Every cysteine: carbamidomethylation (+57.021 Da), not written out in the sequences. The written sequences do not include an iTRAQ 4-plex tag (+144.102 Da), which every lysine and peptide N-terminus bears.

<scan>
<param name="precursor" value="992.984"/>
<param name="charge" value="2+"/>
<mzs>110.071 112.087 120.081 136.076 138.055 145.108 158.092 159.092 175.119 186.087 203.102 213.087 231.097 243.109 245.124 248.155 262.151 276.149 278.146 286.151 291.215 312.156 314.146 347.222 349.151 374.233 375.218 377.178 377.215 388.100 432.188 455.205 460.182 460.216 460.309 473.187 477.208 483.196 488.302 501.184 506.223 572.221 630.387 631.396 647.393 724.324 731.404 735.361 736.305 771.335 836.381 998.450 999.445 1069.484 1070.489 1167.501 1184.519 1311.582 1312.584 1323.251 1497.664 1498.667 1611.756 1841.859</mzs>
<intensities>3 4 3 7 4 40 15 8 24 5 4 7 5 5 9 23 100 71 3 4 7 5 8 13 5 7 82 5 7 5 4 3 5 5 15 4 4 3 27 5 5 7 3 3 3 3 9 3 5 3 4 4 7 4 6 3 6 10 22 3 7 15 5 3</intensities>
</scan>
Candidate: MVIWGANAYVTEEDSR
Reliability: high, 99%
Not ruled out: nothing close
Modified residues: only the fixed ones
Formula: C84[13C]3H133N22[15N]O28S
Calculated mass: 1983.9482 Da
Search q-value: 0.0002
Neutral mass: 1983.953 Da
Order not fixed by the main ion series: A6-N7, Y9-V10, T11-E12
Fragment annotation: 175.119: y1+, 262.151: y2+, 377.178: y3+, 506.223: y4+, 736.305: y6+, 998.450: y8+, 1069.484: y9+, 1311.582: y12+, 1497.664: y13+, 276.149: b1+, 375.218: b2+, 488.302: b3+, 731.404: b5+, 158.092: y1-NH3+, 245.124: y2-NH3+, 248.155: a1+, 347.222: a2+, 460.309: a3+, 186.087: AN internal, 203.102: TE-CO internal, 213.087: TE-H2O internal, 231.097: TE internal, 243.109: GAN internal, 314.146: GANA internal, 349.151: NAY internal, 112.087: immonium R-NH3, 136.076: immonium Y, 159.092: immonium W, 145.108: intact tag

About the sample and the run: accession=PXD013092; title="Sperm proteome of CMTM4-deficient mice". Sample organism: Mus musculus. Sample details: material: sperm; itraq mix: Cmtm4 knockout and wild type. The proteins had been digested by trypsin. Spectrometer: Q Exactive.